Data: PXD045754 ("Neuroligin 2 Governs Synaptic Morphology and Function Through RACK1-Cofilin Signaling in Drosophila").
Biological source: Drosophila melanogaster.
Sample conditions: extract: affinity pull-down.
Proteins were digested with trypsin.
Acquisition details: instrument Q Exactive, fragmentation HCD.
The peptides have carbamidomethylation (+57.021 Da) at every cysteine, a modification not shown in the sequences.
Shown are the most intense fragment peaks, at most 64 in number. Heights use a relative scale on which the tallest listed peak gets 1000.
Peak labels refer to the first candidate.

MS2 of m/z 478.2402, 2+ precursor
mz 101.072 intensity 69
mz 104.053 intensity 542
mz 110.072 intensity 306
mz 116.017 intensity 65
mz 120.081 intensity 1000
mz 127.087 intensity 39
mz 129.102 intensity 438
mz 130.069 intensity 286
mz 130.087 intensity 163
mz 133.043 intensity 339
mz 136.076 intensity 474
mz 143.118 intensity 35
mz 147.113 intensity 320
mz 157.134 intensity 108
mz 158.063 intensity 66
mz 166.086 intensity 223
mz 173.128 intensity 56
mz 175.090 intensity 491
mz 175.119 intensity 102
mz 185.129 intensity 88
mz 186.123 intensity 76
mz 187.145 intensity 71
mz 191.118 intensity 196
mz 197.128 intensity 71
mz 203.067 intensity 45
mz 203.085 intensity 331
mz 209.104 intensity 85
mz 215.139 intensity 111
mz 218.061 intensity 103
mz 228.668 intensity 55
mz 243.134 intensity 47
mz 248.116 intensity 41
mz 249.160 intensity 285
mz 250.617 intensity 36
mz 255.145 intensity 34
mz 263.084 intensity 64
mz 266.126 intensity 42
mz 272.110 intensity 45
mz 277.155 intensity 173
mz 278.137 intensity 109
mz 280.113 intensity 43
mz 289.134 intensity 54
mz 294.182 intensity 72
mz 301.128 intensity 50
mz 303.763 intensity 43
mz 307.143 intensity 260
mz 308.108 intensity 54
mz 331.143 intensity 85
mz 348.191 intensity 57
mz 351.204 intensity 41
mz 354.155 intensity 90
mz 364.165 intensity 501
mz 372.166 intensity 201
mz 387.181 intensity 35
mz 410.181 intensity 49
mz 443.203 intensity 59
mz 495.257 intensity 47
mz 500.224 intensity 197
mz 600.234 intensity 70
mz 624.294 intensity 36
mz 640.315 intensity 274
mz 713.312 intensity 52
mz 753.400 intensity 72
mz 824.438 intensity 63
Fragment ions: y1 +K at 147.113, y2 +C at 307.143, y3 +G at 364.165, y5 +YL at 640.315, y6 +I at 753.400, y7 +A at 824.438, b2 +MA at 203.085, y1-H2O at 129.102, y1-NH3 at 130.087, y2-H2O at 289.134, a2 at 175.090, LGC internal at 331.143, AIY internal at 348.191, M immonium at 104.053, C(cam) immonium at 133.043, Y immonium at 136.076
Assignment: MAIYLGCK 99%
Mass error: -0.9 ppm; Matched intensity: 46%; Backbone bonds with an ion: 6 of 7; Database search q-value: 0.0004; Measured neutral mass: 954.466 Da